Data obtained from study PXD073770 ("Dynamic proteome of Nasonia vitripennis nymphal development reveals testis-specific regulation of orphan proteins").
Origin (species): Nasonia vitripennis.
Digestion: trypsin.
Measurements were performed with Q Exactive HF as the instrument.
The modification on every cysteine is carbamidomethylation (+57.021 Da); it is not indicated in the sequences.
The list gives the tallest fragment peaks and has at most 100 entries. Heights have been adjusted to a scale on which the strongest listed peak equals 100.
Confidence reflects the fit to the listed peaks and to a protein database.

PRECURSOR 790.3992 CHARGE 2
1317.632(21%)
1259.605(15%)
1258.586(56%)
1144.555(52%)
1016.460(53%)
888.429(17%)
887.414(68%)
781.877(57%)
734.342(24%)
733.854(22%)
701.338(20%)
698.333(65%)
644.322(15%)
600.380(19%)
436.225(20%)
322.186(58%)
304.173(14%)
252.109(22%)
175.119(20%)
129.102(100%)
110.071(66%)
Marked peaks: y1 = 175.119 | y5 = 644.322 | y6 = 701.338 | y7 = 887.414 | y8 = 1016.460 | y9 = 1144.555 | y10 = 1258.586 | y11^2+ = 698.333 | y12^2+ = 733.854 | b3 = 322.186 | b4 = 436.225 | b3-H2O = 304.173 | b11-NH3 = 1317.632 | precursor-NH3^2+ = 781.877 | int HN = 252.109 | imm H = 110.071
Rank 1: LAHNKEWGFHNAR
Conf.: high, 99%
PTMs: none
Chemical formula: C71H102N24O18
Monoisotopic mass: 1578.7804 Da
Precursor error: +2.2 ppm
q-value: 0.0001
Residues whose order the peaks leave open: F9-A12